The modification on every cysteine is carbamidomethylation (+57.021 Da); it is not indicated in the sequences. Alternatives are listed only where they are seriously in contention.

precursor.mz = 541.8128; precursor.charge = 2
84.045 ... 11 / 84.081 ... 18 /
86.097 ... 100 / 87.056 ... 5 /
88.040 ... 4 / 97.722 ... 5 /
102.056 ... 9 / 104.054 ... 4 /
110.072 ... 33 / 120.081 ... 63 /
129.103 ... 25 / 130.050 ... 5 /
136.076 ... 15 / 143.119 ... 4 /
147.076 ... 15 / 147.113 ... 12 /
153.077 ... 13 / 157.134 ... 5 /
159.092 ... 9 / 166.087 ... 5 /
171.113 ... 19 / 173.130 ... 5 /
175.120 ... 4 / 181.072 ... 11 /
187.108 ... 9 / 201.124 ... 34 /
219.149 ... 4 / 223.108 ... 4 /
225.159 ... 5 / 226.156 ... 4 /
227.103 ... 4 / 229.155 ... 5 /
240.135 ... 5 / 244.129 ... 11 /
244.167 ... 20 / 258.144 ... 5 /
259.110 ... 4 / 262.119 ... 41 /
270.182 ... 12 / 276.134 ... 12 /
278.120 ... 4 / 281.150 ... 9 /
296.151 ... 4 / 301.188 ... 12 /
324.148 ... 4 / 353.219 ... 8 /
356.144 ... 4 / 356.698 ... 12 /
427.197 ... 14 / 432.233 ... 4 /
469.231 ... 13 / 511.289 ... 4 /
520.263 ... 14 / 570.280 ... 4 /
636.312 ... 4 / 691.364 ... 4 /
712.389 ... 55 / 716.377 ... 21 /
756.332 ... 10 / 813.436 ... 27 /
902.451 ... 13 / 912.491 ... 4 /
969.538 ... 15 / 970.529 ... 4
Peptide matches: {"LGVTPEELPK": 0.99}
Modified residues: none | Calculated monoisotopic mass: 1081.6019 Da | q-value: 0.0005 | Taxon: Nematostella vectensis
What each peak is: 147.113 (y1+), 244.167 (y2+), 712.389 (y6+), 356.698 (y6++), 813.436 (y7+), 171.113 (b2+), 270.182 (b3+), 129.103 (y1-H2O+), 226.156 (y2-H2O+), 353.219 (b4-H2O+), 143.119 (a2+), 240.135 (int. GVT-H2O), 258.144 (int. GVT), 356.144 (int. PEE), 469.231 (int. PEEL), 84.045 (immonium E-H2O), 84.081 (immonium K-NH3), 86.097 (immonium L/I), 102.056 (immonium E)

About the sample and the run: Material from Nematostella vectensis was analysed. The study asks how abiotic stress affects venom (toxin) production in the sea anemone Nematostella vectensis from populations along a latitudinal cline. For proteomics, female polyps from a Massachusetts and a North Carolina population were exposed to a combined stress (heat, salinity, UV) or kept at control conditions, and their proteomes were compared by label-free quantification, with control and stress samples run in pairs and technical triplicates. Recorded for this sample: material: whole polyps (3 females pooled); strain: North Carolina population; treatment: control (20 °C, normal conditions). The digesting enzyme was trypsin. The instrument was Q Exactive, and the fragmentation method was HCD.